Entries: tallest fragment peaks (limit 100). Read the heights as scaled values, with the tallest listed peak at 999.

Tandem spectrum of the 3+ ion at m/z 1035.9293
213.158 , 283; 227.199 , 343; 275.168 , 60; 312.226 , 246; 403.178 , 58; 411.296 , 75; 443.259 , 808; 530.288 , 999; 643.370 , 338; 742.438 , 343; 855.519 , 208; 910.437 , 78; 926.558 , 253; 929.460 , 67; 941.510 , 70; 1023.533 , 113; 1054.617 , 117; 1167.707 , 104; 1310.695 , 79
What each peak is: 530.29 (y6), 443.26 (y5), 742.44 (y8), 643.37 (y7), 213.16 (b2), 926.56 (y10), 312.23 (b3), 855.52 (y9), 1054.62 (y11), 1023.53 (b10-H2O), 1167.71 (y12), 1310.70 (b13), 910.44 (b9-H2O), 411.30 (b4), 275.17 (y3), 403.18 (SLSD internal)
Best hit: LVVVDEADSIVGIISLSDILQALVLSPAGAK (0.90)
Elemental formula: C140H241N33O45
Calculated mass: 3104.7584 Da
Precursor error: +2.5 ppm
Explained intensity: 90%

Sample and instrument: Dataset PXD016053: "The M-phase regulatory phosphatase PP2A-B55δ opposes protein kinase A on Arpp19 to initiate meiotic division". Sample: Xenopus laevis. The study asks which phosphatase dephosphorylates Arpp19 at serine 109 to release Xenopus oocytes from prophase arrest in response to progesterone, and identifies PP2A-B55δ. Proteomic analysis by LC-MS/MS was used in support of this work. Cleavage enzyme: trypsin. Instrument = Q Exactive Plus.